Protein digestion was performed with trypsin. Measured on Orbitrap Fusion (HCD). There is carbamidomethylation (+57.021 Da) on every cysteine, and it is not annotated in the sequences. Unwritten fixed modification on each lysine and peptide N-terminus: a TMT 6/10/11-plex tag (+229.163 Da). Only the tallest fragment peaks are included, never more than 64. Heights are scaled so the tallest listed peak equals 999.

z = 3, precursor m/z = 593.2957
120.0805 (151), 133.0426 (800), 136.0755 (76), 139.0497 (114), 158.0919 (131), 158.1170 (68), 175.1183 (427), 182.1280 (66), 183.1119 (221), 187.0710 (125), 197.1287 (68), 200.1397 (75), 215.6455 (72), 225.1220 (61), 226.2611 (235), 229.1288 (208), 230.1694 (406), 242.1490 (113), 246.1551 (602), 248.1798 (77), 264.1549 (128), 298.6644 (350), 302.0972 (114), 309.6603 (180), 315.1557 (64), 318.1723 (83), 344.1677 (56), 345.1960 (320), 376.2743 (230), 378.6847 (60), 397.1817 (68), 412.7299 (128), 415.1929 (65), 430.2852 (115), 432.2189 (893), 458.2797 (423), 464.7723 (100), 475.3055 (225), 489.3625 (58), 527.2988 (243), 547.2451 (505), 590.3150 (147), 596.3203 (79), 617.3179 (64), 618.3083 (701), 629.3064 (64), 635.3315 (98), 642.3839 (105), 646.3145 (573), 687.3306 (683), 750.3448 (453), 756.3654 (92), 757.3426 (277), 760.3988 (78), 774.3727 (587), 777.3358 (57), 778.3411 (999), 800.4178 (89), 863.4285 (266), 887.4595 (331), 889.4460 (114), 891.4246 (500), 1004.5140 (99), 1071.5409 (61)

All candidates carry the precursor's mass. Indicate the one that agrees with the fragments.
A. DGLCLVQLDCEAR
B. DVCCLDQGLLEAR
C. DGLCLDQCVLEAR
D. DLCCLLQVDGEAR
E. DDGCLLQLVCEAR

Option: D; peptide: DLCCLLQVDGEAR. b and y ions matched in the spectrum: 3 for A, 3 for B, 3 for C, 13 for D and 3 for E.

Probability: 0.99
Fragment annotation: 133.0426 immonium C(cam) | 158.0919 y1-NH3 | 175.1183 y1 | 187.0710 GE internal | 229.1288 y2-NH3 | 230.1694 cleaved tag | 242.1490 LQ internal | 246.1551 y2 | 302.0972 DGE internal | 345.1960 b1 | 378.6847 y7-H2O^2 | 415.1929 y4-NH3 | 430.2852 a2 | 432.2189 y4 | 458.2797 b2 | 547.2451 y5 | 590.3150 a3 | 618.3083 b3 | 646.3145 y6 | 750.3448 a4 | 756.3654 y7-H2O | 757.3426 y7-NH3 | 774.3727 y7 | 778.3411 b4 | 863.4285 a5 | 887.4595 y8 | 889.4460 precursor^2 | 891.4246 b5 | 1004.5140 b6